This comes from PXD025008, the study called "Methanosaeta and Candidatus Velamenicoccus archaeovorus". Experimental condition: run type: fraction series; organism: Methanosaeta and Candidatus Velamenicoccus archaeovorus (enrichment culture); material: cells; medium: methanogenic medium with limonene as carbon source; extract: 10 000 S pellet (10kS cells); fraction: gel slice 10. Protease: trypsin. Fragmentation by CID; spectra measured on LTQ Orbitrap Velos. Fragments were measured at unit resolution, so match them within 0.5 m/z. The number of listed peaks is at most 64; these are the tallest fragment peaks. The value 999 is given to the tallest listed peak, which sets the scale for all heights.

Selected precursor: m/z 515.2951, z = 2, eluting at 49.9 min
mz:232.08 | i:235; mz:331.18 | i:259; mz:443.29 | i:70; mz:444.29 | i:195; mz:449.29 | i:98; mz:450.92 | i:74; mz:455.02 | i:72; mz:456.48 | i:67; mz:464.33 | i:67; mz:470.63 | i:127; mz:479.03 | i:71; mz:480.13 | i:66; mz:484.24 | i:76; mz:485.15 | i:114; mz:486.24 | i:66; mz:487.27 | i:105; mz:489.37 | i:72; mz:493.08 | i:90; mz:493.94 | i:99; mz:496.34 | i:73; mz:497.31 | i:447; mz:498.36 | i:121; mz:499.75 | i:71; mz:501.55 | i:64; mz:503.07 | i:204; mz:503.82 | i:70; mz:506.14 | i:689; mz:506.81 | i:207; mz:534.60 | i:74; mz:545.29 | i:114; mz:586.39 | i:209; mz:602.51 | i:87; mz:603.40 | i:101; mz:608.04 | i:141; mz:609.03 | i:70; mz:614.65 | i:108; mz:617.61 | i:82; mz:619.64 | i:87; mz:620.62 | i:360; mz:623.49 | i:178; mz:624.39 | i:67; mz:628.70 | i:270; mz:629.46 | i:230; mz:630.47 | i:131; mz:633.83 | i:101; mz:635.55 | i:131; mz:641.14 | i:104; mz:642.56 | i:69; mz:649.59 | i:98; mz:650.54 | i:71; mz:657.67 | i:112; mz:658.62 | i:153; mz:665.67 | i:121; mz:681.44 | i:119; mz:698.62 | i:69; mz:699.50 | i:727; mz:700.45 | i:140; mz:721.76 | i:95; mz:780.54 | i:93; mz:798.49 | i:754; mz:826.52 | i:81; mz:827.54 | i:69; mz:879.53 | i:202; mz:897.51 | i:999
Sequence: ILEETLVVN
Estimated confidence: very strong, 99%
Close rivals: none
PTMs: none
Formula: C46H80N10O16
Precursor mass error: +0.3 ppm
Bond coverage: 5 of 8
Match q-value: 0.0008
Stretches of unproven order: I1-E4
Peaks accounted for:
232.08: y2
331.18: y3
444.29: y4
545.29: y5
485.15: b4
586.39: b5
699.50: b6
798.49: b7
897.51: b8
681.44: b6-H2O
780.54: b7-H2O
879.53: b8-H2O
506.14: parent-H2O^2+
700.45: b6 iso1